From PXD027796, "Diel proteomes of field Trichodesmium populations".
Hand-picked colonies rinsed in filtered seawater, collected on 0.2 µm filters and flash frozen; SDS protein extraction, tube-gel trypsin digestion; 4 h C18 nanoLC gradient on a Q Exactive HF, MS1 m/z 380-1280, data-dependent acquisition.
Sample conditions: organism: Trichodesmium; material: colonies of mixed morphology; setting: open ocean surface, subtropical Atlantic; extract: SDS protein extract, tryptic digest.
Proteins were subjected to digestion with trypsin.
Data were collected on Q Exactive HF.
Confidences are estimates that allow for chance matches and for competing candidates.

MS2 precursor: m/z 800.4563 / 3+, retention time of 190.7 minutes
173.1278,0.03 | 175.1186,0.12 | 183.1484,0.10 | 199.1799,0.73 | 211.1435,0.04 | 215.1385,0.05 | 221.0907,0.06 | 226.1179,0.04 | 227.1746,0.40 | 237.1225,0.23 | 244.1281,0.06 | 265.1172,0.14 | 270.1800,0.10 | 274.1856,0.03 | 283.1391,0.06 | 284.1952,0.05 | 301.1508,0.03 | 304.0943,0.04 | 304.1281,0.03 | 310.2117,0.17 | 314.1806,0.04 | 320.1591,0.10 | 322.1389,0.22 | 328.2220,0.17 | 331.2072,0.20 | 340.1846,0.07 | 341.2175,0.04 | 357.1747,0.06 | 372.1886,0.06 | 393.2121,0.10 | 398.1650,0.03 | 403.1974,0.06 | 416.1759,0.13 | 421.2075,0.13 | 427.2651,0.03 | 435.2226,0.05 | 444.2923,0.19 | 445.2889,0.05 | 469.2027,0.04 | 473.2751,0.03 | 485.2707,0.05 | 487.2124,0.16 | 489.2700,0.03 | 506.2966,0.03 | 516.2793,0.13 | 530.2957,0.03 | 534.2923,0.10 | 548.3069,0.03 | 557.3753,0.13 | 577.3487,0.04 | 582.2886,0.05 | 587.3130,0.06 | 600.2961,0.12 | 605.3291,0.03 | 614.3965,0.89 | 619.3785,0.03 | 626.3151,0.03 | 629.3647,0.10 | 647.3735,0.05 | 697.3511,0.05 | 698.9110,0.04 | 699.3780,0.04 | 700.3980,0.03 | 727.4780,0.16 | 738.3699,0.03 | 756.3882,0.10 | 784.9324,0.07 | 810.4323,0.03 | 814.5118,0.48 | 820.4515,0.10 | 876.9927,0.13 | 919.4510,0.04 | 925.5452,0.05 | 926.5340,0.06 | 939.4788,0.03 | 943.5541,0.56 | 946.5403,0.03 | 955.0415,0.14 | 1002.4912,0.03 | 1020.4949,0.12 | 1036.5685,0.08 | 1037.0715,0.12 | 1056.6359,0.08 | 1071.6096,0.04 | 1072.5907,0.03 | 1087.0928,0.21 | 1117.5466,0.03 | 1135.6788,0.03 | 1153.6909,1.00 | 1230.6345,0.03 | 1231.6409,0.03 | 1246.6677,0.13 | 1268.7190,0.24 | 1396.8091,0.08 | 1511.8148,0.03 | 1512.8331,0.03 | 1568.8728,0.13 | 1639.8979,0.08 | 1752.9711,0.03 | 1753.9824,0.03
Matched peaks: {"175.1186": "y(1)", "274.1856": "y(2)", "331.2072": "y(3)", "444.2923": "y(4)", "557.3753": "y(5)", "614.3965": "y(6)", "727.4780": "y(7)", "814.5118": "y(8)", "943.5541": "y(9)", "1056.6359": "y(10)", "1153.6909": "y(11)", "577.3487": "y(11) 2+", "1268.7190": "y(12)", "1396.8091": "y(13)", "698.9110": "y(13) 2+", "1568.8728": "y(15)", "784.9324": "y(15) 2+", "1639.8979": "y(16)", "820.4515": "y(16) 2+", "1752.9711": "y(17)", "876.9927": "y(17) 2+", "926.5340": "y(18) 2+", "955.0415": "y(19) 2+", "1036.5685": "y(20) 2+", "1087.0928": "y(21) 2+", "227.1746": "b(2)", "328.2220": "b(3)", "548.3069": "b(5)", "647.3735": "b(6)", "1246.6677": "b(12)", "314.1806": "y(3)-NH3", "427.2651": "y(4)-NH3", "925.5452": "y(9)-H2O", "1135.6788": "y(11)-H2O", "310.2117": "b(3)-H2O", "473.2751": "b(4)-H2O", "530.2957": "b(5)-H2O", "629.3647": "b(6)-H2O", "199.1799": "a(2)", "619.3785": "a(6)", "183.1484": "internal-PI-CO", "211.1435": "internal-PI", "215.1385": "internal-IT", "221.0907": "internal-YG", "237.1225": "internal-TY-CO", "244.1281": "internal-DK", "265.1172": "internal-TY", "270.1800": "internal-GVL", "284.1952": "internal-VLA", "301.1508": "internal-GDK", "304.1281": "internal-TYG-H2O", "320.1591": "internal-YGV", "322.1389": "internal-TYG", "340.1846": "internal-PIE", "341.2175": "internal-GVLA", "357.1747": "internal-LAGD", "372.1886": "internal-AGDK", "416.1759": "internal-GDKD", "421.2075": "internal-TYGV", "435.2226": "internal-ITYG", "1037.0715": "y(20) 2+ isotope", "1753.9824": "y(17) isotope"}
Assignment: LITYGVLAGDKDPIESIGLIGVR
Est. probability: 99%
Alternatives: n/a
Mods: none
Molecular formula: C109H183N27O33
Share of listed intensity explained: 82%
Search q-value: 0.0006
Observed mass: 2398.347 Da
Order taken from the database: G9-D10